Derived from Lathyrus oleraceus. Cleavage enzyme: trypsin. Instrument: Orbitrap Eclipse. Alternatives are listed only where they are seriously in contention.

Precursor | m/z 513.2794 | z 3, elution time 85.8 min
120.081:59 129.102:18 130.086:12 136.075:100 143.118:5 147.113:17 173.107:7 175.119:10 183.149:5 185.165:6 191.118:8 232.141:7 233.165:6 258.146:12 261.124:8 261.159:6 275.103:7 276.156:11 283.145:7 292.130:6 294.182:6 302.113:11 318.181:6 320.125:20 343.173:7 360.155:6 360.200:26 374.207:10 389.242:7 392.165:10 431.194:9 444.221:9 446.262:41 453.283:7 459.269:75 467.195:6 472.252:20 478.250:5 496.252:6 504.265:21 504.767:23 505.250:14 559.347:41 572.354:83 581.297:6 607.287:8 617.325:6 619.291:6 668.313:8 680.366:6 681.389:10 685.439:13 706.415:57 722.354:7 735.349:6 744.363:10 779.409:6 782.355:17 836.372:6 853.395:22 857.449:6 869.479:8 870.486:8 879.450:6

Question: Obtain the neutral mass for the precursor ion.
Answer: The calculation (m/z − 1.00728) × 3 returns 1536.816 Da.

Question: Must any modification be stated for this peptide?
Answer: No, none to report.

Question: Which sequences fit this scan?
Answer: MPYIYNALIVQGR
Match confidence: very high, 99%

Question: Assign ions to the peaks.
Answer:
m/z 136.08: immonium Y
m/z 572.35: y5
m/z 459.27: y4
m/z 360.20: y3
m/z 853.40: b7
m/z 782.36: b6
m/z 505.25: b4
m/z 685.44: y6
m/z 392.17: b3
m/z 374.21: internal PYI
m/z 175.12: y1
m/z 668.31: b5
m/z 722.35: internal PYIYNA
m/z 232.14: y2
m/z 343.17: y3-NH3
m/z 836.37: b7-NH3

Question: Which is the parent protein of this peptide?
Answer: ATP synthase subunit beta, chloroplastic (atpB, P05037, Pisum sativum), residues 40 to 52; it is shared, with other genes numbering 2.

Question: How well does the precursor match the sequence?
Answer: A theoretical m/z of 513.2780 puts the error at +2.7 ppm.